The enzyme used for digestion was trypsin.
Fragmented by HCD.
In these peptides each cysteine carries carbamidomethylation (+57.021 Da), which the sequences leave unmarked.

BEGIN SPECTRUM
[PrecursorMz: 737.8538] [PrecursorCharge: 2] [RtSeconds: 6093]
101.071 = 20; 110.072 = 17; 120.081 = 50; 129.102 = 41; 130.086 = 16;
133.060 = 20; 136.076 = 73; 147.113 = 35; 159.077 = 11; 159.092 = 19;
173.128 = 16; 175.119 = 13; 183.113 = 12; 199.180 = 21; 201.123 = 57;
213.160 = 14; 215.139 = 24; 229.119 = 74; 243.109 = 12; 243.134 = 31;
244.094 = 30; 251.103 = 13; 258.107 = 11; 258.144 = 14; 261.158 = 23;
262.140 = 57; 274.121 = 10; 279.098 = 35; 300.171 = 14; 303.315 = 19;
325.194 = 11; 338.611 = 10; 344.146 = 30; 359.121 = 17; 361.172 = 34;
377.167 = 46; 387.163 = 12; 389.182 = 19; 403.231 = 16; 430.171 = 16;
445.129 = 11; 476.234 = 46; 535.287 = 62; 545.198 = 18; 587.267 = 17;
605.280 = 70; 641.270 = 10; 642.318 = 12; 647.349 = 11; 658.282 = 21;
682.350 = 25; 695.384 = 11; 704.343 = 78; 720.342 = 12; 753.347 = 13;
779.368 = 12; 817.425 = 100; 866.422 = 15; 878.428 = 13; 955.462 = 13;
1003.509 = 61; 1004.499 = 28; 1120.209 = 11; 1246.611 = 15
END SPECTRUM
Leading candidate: LDDQWLVEVDDK (tentative); or IDDQWLVEVDDK (tentative)
The I/L forms fit the peaks equally well.
Interpreted peaks, taking the likeliest candidate: 101.071 immonium Q; 129.102 y1-H2O; 130.086 y1-NH3; 147.113 y1; 159.092 immonium W; 201.123 a2; 213.160 LV internal; 229.119 b2; 244.094 DQ internal; 262.140 y2; 300.171 WL internal; 344.146 b3; 359.121 DDQ internal; 377.167 y3; 430.171 DQW internal; 476.234 y4; 545.198 DDQW internal; 587.267 y5-H2O; 605.280 y5; 658.282 b5; 704.343 y6; 817.425 y7; 1003.509 y8